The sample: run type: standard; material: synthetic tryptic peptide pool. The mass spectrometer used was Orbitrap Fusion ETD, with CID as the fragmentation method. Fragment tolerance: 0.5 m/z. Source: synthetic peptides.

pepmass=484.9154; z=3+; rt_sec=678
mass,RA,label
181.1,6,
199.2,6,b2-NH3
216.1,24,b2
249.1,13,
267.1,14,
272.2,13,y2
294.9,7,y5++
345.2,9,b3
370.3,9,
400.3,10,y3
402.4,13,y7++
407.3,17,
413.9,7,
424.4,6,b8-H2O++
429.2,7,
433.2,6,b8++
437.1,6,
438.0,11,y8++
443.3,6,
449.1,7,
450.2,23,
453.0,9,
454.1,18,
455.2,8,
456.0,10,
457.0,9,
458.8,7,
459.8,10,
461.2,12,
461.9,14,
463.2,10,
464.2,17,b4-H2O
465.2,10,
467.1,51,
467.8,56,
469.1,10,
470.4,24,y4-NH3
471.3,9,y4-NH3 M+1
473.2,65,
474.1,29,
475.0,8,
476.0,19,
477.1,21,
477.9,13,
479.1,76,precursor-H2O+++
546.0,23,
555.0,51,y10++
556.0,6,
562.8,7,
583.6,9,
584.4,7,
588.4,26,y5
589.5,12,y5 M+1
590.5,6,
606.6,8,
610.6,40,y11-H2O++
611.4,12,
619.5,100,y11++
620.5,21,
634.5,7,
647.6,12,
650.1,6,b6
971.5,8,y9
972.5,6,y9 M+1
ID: SQEHPASQTSKPR (prob. 0.99)
Elemental formula: C59H97N21O22 | Precursor error: +8.7 ppm | Intensity explained: 44% | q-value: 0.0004 | Measured neutral mass: 1451.724 Da